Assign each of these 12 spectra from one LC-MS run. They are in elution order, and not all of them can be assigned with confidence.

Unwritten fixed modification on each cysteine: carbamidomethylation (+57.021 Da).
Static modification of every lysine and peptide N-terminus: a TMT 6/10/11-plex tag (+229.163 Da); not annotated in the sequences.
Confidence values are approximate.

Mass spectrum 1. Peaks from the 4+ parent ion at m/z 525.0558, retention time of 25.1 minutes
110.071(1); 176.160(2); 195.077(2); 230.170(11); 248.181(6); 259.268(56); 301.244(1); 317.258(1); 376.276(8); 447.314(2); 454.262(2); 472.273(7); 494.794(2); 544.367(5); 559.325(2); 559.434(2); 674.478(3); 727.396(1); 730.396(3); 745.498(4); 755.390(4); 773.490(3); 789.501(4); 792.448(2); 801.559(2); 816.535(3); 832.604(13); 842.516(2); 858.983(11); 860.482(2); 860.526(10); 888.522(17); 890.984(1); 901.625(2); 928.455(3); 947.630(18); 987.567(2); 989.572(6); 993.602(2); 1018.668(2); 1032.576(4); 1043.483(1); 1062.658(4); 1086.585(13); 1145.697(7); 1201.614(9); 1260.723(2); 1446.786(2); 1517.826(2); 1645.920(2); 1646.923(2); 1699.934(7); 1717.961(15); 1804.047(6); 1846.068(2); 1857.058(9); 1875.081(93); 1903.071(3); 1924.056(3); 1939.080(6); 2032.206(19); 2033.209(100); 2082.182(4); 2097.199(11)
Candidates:
  KGEDM[Oxidation]N[Deamidated]DVKK 0.65
Fragment matches: y4 at 947.63 | b4 at 888.52 | y3 at 832.60 | b6-CH4SO at 1086.59 | parent at 2097.20 | tag ion at 230.17 | a4 at 860.53 | b7-CH4SO at 1201.61 | y1 at 376.28 | y6-CH4SO at 1145.70 | a3 at 745.50 | y5 at 1062.66 | b3 at 773.49 | a1 at 559.43 | y9-CH4SO at 1446.79 | y7-CH4SO at 1260.72

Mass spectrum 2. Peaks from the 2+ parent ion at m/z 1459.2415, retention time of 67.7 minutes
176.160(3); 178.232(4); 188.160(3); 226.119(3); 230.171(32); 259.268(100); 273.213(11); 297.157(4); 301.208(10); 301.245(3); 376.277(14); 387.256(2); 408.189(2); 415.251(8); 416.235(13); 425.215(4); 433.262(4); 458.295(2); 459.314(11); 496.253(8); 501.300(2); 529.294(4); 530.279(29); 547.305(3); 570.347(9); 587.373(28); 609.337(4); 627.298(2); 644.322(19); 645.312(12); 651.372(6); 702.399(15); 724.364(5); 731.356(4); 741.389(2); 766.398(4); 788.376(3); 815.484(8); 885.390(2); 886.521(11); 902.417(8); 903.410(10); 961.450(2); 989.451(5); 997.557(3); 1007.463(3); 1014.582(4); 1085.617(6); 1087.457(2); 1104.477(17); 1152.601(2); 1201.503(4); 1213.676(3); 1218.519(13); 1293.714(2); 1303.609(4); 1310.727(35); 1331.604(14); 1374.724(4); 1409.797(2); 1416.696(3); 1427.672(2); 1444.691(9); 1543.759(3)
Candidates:
  ANNN[Deamidated]SGNSN[Deamidated]NLLVPGAAQAIDQM[Oxidation]K 0.45
  ANN[Deamidated]NSGNSN[Deamidated]NLLVPGAAQAIDQM[Oxidation]K 0.25
  AN[Deamidated]NNSGNSN[Deamidated]NLLVPGAAQAIDQM[Oxidation]K 0.25
The doubt is over which residue is modified.
From protein: Small, acid-soluble spore protein A (sspA, P04831)
Fragment matches under the best match: y11-CH4SO at 1310.73 | tag ion at 230.17 | y3-CH4SO at 587.37 | b4 at 644.32 | b9 at 1104.48 | y4-CH4SO at 702.40 | y1 at 376.28 | b11 at 1331.60 | b10 at 1218.52 | a1 at 273.21 | y2-CH4SO at 459.31 | y6-CH4SO at 886.52 | b1 at 301.21 | b12 at 1444.69 | y5-CH4SO at 815.48 | b2 at 415.25 | int. PGAAQA at 496.25 | b7 at 902.42 | y8-CH4SO at 1085.62 | y3 at 651.37 | b8 at 989.45 | a11 at 1303.61 | y11 at 1374.72 | b10-NH3 at 1201.50 | b3 at 529.29 | int. PGAAQ at 425.22 | y7-CH4SO at 1014.58 | y4 at 766.40 | b5 at 731.36 | int. PGAA at 297.16 | b13 at 1543.76 | int. PGA at 226.12 | b6 at 788.38 | y10-CH4SO at 1213.68 | a12 at 1416.70 | a2 at 387.26 | b7-NH3 at 885.39 | y12-CH4SO at 1409.80 | b4-NH3 at 627.30 | b12-NH3 at 1427.67 | a8 at 961.45 | b9-NH3 at 1087.46 | a3 at 501.30

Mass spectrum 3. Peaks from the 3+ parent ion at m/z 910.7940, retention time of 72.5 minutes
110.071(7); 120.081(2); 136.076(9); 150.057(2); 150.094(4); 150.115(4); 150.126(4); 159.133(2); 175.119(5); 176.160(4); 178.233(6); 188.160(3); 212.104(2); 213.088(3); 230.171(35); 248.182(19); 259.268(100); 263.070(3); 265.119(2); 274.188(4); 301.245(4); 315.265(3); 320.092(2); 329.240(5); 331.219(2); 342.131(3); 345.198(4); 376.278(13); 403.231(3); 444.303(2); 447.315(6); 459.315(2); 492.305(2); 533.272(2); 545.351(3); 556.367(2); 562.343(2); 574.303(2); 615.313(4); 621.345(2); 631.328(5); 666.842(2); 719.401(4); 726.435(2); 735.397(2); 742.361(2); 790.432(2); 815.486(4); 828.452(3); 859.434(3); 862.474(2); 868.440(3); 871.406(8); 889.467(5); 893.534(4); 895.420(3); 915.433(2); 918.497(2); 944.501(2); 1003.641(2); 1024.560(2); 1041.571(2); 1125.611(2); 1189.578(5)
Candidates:
  DRPAVTYN[Deamidated]GQSWTYGELN[Deamidated]AK 0.75
Fragment matches: tag ion at 230.17 | y1 at 376.28 | immonium Y at 136.08 | y2 at 447.32 | b1 at 345.20 | y7 at 1024.56 | b8²⁺ at 574.30 | y8 at 1125.61 | y3 at 562.34 | b10²⁺ at 666.84

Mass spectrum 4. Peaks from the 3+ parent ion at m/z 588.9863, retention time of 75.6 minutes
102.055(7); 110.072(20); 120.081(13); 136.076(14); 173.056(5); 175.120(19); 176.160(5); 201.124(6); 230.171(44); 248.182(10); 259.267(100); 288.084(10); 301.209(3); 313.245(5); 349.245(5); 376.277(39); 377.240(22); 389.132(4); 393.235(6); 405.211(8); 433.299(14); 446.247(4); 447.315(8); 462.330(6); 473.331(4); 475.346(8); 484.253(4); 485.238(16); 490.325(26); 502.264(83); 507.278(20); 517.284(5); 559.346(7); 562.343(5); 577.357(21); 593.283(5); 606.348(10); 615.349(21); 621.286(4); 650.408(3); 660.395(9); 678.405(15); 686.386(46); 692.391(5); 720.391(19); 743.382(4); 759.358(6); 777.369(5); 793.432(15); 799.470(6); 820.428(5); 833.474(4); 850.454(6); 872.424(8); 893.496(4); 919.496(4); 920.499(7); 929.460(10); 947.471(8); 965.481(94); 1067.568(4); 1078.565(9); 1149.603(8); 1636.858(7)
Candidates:
  FISTN[Deamidated]GDIAIPTER as its M+1 isotope 0.90
Elemental formula: C75[13C]4H127N18[15N]O26
Calculated monoisotopic mass: 1762.9304 Da
Intensity explained: 59%
From protein: 5'-nucleotidase YutF (yutF, O32125)
Stretches of unproven order: T12-E13
Fragment matches: b7 at 965.48 | y4 at 502.26 | y6 at 686.39 | tag ion at 230.17 | b2 at 490.33 | b1 at 377.24 | y5 at 615.35 | b3 at 577.36 | y1 at 175.12 | y4-NH3 at 485.24 | b4 at 678.41 | b5 at 793.43 | immonium F at 120.08 | int. N[Deamidated]GD at 288.08 | b4-H2O at 660.40 | b8 at 1078.57 | b9 at 1149.60 | b7-H2O at 947.47 | y3 at 405.21 | b3-H2O at 559.35 | immonium E at 102.06 | int. IS at 201.12 | y7 at 799.47 | b6 at 850.45 | a2 at 462.33 | a1 at 349.25 | int. N[Deamidated]G at 173.06 | y4-H2O at 484.25 | int. TN[Deamidated]GD at 389.13 | a4 at 650.41

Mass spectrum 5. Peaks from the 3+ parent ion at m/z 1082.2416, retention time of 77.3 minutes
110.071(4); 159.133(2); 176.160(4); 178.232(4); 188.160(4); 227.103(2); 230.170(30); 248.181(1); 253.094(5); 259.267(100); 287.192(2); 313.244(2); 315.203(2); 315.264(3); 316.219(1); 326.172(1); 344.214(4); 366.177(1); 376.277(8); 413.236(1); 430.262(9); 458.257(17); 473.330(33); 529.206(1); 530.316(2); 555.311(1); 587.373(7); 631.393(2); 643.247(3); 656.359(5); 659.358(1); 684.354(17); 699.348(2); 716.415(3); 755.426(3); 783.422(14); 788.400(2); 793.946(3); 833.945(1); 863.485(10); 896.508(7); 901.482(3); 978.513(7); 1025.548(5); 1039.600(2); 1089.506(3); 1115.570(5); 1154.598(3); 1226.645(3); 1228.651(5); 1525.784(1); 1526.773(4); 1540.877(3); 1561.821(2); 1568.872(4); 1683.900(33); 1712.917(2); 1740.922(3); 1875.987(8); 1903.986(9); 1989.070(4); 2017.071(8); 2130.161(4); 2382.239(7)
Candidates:
  GGNPEVIEEGKN[Deamidated]GYIIHDFENPK 0.99
Elemental formula: C137[13C]12H229N32[15N]3O45
Calculated monoisotopic mass: 3243.7020 Da
Intensity explained: 67%
From protein: Spore coat protein SA (cotSA, P46915)
Stretches of unproven order: G10-K11
Fragment matches: b12 at 1683.90 | y2 at 473.33 | tag ion at 230.17 | b3 at 458.26 | b5 at 684.35 | b6 at 783.42 | y5 at 863.49 | b14 at 1903.99 | a3 at 430.26 | b15 at 2017.07 | a14 at 1875.99 | y1 at 376.28 | b7 at 896.51 | b18 at 2382.24 | y3 at 587.37 | y6 at 978.51 | a5 at 656.36 | y7 at 1115.57 | y8 at 1228.65 | b8 at 1025.55 | int. HD at 253.09 | b11 at 1568.87 | immonium H at 110.07 | b2 at 344.21 | b16 at 2130.16 | a15 at 1989.07 | a11 at 1540.88 | a6 at 755.43 | b9 at 1154.60 | b13 at 1740.92 | y4 at 716.42 | y11 at 1561.82 | a13 at 1712.92 | b1 at 287.19 | int. PE at 227.10 | int. GKN[Deamidated] at 530.32 | int. EGKN[Deamidated] at 659.36 | a2 at 316.22 | int. IHD at 366.18 | int. PEV at 326.17 | int. HDFE at 529.21 | b12-NH3²⁺ at 833.95 | b4 at 555.31

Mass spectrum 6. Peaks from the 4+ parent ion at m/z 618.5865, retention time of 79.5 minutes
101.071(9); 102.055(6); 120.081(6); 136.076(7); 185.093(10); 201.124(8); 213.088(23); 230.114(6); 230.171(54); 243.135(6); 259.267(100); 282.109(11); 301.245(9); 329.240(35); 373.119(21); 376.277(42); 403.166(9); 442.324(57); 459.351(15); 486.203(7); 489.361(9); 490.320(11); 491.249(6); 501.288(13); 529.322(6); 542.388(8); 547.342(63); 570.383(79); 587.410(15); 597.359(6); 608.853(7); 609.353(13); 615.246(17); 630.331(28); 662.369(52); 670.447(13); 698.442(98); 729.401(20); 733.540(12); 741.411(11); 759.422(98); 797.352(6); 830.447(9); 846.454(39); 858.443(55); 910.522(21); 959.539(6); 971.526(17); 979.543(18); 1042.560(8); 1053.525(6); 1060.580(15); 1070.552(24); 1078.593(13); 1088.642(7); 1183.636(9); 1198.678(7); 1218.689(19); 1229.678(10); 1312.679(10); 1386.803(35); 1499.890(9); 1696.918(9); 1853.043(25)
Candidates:
  VLQQPN[Deamidated]CLEVTISPN[Deamidated]GNK 0.95
Elemental formula: C101[13C]8H181N25[15N]2O35S
Calculated monoisotopic mass: 2470.3143 Da
Intensity explained: 62%
From protein: Spore coat protein E (cotE, P14016)
Stretches of unproven order: P5-N6
Fragment matches: b4 at 698.44 | y5 at 759.42 | b3 at 570.38 | y3 at 547.34 | b2 at 442.32 | tag ion at 230.17 | y4 at 662.37 | y1 at 376.28 | y6 at 846.45 | b1 at 329.24 | b7 at 1070.55 | int. PN[Deamidated] at 213.09 | b6 at 910.52 | int. PN[Deamidated]C at 373.12 | int. PN[Deamidated]CLE at 615.25 | y8 at 1060.58 | a4 at 670.45 | y2 at 490.32 | int. SP at 185.09 | b9 at 1312.68 | a1 at 301.25 | immonium Q at 101.07 | int. CLE at 403.17 | b8 at 1183.64 | a3 at 542.39 | a7 at 1042.56 | int. VT at 201.12 | int. PN[Deamidated]CL at 486.20 | int. LE at 243.14 | b7-NH3 at 1053.53 | y7 at 959.54 | immonium E at 102.06

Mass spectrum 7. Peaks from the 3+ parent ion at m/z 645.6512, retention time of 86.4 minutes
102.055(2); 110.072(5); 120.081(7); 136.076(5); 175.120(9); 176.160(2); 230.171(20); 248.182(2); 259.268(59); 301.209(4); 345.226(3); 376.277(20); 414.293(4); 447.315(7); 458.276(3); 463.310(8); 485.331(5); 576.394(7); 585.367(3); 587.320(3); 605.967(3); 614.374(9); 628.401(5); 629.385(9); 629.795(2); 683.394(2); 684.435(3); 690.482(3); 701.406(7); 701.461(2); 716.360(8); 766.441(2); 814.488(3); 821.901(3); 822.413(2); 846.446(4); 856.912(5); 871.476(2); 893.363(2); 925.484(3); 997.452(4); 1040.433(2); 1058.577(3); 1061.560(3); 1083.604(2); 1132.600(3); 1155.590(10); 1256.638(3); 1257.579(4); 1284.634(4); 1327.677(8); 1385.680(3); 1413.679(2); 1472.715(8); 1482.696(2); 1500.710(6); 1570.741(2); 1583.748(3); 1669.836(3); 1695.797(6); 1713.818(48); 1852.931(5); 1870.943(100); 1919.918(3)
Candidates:
  ALAESIFGDEESM[Oxidation]IR plus a sodium ion in place of a proton (+21.982 Da), site not determined 0.40
Fragment matches: tag ion at 230.17 | b9 at 1155.59 | y1 at 175.12 | b4 at 614.37 | a12 at 1472.72 | y6-CH4SO at 716.36 | b5 at 701.41 | immonium F at 120.08 | b12 at 1500.71 | b3 at 485.33 | y11-CH4SO at 1257.58 | b10 at 1284.63 | b1 at 301.21 | b2 at 414.29 | y4-CH4SO at 458.28 | b13-CH4SO at 1583.75 | a11 at 1385.68 | a10 at 1256.64 | y5-CH4SO at 587.32 | b6 at 814.49 | y14-CH4SO at 1570.74 | immonium E at 102.06 | b11 at 1413.68 | b5-H2O at 683.39 | b12-H2O at 1482.70

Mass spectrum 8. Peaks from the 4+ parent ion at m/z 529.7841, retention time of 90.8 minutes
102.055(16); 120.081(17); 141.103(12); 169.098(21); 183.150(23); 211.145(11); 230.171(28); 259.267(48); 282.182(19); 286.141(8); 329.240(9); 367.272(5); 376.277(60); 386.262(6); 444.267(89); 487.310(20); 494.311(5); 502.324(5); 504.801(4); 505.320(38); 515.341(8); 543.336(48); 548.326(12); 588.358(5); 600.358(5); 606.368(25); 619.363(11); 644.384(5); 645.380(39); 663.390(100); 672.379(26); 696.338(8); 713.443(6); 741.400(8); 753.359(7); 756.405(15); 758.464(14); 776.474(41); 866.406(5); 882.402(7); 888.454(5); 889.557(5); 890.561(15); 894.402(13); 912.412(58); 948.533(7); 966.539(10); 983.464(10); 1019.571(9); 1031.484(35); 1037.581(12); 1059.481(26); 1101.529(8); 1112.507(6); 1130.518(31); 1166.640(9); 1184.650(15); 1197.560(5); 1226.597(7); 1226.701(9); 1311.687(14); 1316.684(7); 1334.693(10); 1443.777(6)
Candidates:
  VDVESEFAPIIGTEK, carrying an aluminium ion in place of three protons (+23.958 Da) at an undetermined site 0.90
From protein: Stage IV sporulation protein A (spoIVA, P35149)
Fragment matches: y4 at 663.39 | b2 at 444.27 | y1 at 376.28 | b6 at 912.41 | b3 at 543.34 | y5 at 776.47 | y4-H2O at 645.38 | y2 at 505.32 | a7 at 1031.48 | b8 at 1130.52 | tag ion at 230.17 | b7 at 1059.48 | b4 at 672.38 | y3 at 606.37 | int. PI-CO at 183.15 | int. AP at 169.10 | y2-H2O at 487.31 | int. API at 282.18 | immonium F at 120.08 | immonium E at 102.06 | y5-H2O at 758.46 | b6-H2O at 894.40 | int. AP-CO at 141.10 | int. PI at 211.15 | b1 at 329.24 | a3 at 515.34 | b5-H2O at 741.40 | b8-H2O at 1112.51 | y6 at 889.56 | y3-H2O at 588.36 | a4 at 644.38

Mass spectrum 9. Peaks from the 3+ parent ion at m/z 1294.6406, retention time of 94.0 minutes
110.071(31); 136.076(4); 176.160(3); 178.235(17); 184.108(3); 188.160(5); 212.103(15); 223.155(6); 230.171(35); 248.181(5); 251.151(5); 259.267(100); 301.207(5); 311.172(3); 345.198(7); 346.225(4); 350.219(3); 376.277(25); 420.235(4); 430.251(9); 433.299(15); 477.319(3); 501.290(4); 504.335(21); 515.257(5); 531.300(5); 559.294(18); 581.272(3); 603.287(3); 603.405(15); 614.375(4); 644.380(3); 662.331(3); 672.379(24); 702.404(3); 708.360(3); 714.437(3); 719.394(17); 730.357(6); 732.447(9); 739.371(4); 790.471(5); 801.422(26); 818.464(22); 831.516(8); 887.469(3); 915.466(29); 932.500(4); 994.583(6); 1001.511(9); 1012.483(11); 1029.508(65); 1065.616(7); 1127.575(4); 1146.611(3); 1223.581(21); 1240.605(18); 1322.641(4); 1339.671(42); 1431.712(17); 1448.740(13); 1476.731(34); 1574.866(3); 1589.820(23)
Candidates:
  AEEIENNPNVHILLGYDCEGFGDAYVEVAGK as its M+1 isotope 0.99
Elemental formula: C166[13C]8H264N40[15N]2O56S
Calculated monoisotopic mass: 3879.9031 Da
Intensity explained: 70%
From protein: General stress protein 26 (ydaG, P80238)
Stretches of unproven order: P8-N9, L13-F21, G22-D23
Fragment matches: b7 at 1029.51 | b10 at 1339.67 | tag ion at 230.17 | b11 at 1476.73 | immonium H at 110.07 | b6 at 915.47 | b5 at 801.42 | y1 at 376.28 | b4 at 672.38 | b12 at 1589.82 | y3 at 504.34 | b9-NH3 at 1223.58 | b9 at 1240.61 | b3 at 559.29 | int. NP at 212.10 | y4 at 603.41 | y2 at 433.30 | a11 at 1448.74 | b7-NH3 at 1012.48 | y5 at 732.45 | b2 at 430.25 | a7 at 1001.51 | y6 at 831.52 | y8 at 1065.62 | b11-NH3²⁺ at 730.36 | int. HI-CO at 223.16 | y7 at 994.58 | a3 at 531.30 | b1 at 301.21 | int. HI at 251.15 | b21²⁺ at 1322.64 | immonium Y at 136.08 | y5-H2O at 714.44 | int. VHI at 350.22 | int. NP-CO at 184.11 | a6 at 887.47 | int. HILL at 477.32 | a4 at 644.38 | int. PNV at 311.17

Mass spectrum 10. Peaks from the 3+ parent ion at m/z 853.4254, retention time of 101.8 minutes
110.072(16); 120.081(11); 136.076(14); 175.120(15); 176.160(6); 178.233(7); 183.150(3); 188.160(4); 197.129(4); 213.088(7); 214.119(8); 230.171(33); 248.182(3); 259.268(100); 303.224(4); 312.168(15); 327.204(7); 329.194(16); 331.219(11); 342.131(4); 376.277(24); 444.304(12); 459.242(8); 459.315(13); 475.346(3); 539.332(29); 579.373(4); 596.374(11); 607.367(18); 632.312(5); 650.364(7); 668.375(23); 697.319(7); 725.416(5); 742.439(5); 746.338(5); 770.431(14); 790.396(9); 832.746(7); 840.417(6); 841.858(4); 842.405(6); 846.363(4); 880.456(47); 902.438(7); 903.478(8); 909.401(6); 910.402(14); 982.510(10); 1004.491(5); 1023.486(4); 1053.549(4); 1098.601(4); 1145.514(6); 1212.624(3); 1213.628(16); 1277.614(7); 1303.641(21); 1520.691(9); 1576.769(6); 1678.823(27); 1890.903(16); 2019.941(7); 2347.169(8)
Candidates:
  TLYYPDAIDFLDPDEPIPGR with a sodium ion in place of a proton (+21.982 Da); the site is not settled 0.90
From protein: Uncharacterized FAD-linked oxidoreductase YvdP (yvdP, O06997)
Fragment matches: y8 at 880.46 | tag ion at 230.17 | y5 at 539.33 | b12 at 1678.82 | y6 at 668.38 | b9 at 1303.64 | b3 at 607.37 | b14 at 1890.90 | y3 at 329.19 | y3-NH3 at 312.17 | y1 at 175.12 | b4 at 770.43 | immonium Y at 136.08 | b2 at 444.30 | b1 at 331.22 | immonium F at 120.08 | b6 at 982.51 | y6-H2O at 650.36 | int. PD at 213.09 | b15 at 2019.94 | y14 at 1576.77 | a4 at 742.44 | a3 at 579.37 | b7 at 1053.55 | int. PDE at 342.13 | a1 at 303.22

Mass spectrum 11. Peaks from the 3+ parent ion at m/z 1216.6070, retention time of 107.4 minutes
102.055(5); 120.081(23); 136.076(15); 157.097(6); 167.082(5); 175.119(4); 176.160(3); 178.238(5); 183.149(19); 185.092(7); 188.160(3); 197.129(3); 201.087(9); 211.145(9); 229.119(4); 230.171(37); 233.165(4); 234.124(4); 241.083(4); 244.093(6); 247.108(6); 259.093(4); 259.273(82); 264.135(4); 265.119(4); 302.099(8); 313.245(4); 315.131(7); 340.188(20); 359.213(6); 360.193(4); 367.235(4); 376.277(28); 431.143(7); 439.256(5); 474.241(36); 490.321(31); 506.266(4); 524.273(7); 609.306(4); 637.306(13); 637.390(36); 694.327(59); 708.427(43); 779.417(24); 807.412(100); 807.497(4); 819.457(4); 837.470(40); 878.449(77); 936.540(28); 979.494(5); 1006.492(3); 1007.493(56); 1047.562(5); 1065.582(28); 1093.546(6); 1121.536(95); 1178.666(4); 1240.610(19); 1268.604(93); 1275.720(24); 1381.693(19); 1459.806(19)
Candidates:
  EDYGIAENFLYTLN[Deamidated]GEEPSPIEVEAFNK 0.85
  EDYGIAENFLYTLNGEEPSPIEVEAFNK as its M+1 isotope 0.05
Either deamidation, or the instrument picked a heavier isotope.
Elemental formula: C160[13C]8H249N33[15N]2O55
Calculated monoisotopic mass: 3646.7972 Da
Intensity explained: 89%
From protein: Citrate synthase 2 (citZ, P39120)
Stretches of unproven order: Y11-E17, P18-S19
Fragment matches under the best match: b5 at 807.41 | b8 at 1121.54 | b9 at 1268.60 | b6 at 878.45 | b4 at 694.33 | b7 at 1007.49 | y4 at 708.43 | y5 at 837.47 | tag ion at 230.17 | b2 at 474.24 | y3 at 637.39 | y2 at 490.32 | y7 at 1065.58 | y1 at 376.28 | y6 at 936.54 | y9 at 1275.72 | a5 at 779.42 | immonium F at 120.08 | int. PIE at 340.19 | a9 at 1240.61 | b10 at 1381.69 | y11 at 1459.81 | int. PI-CO at 183.15 | immonium Y at 136.08 | b3 at 637.31 | int. AE at 201.09 | int. PI at 211.15 | int. N[Deamidated]GE at 302.10 | int. N[Deamidated]GEE at 431.14 | int. PS at 185.09 | int. PSPIE at 524.27 | int. AEN at 315.13 | a8 at 1093.55 | int. EN at 244.09 | int. PS-CO at 157.10 | b1 at 359.21 | int. YT-H2O at 247.11 | int. PS-H2O at 167.08 | int. PIEV at 439.26 | a7 at 979.49 | y7-H2O at 1047.56 | immonium E at 102.06 | int. EE at 259.09 | int. YT at 265.12 | y5-H2O at 819.46 | int. LN[Deamidated] at 229.12 | a3 at 609.31 | int. EE-H2O at 241.08 | y8 at 1178.67

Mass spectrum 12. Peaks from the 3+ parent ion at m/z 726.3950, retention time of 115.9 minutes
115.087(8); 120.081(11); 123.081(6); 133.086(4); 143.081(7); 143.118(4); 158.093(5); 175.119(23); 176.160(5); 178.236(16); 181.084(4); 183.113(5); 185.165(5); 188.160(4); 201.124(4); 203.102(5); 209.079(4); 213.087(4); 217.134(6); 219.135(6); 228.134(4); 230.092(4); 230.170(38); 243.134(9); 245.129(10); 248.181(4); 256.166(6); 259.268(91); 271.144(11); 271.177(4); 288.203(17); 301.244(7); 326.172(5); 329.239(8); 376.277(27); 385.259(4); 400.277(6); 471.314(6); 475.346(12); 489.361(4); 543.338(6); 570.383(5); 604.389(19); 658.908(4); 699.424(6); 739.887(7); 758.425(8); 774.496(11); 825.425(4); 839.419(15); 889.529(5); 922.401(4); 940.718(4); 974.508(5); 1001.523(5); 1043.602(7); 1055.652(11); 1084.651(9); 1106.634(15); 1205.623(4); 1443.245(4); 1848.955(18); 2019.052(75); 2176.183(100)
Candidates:
  VAAVEAEGDAQTGINIVLR and a sodium ion in place of a proton (+21.982 Da), position not fixed by the fragments 0.40
Fragment matches: tag ion at 230.17 | y1 at 175.12 | y18 at 1848.96 | y2 at 288.20 | y10 at 1084.65 | b1 at 329.24 | a1 at 301.24 | y14²⁺ at 739.89 | b3 at 471.31 | b5 at 699.42 | b2 at 400.28 | y1-NH3 at 158.09 | b4 at 570.38 | y2-NH3 at 271.18

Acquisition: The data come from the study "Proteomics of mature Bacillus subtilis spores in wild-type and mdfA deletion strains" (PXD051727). Species of origin: Bacillus subtilis PY79. Proteins were cut into peptides with trypsin. MS/MS acquired on Orbitrap Fusion.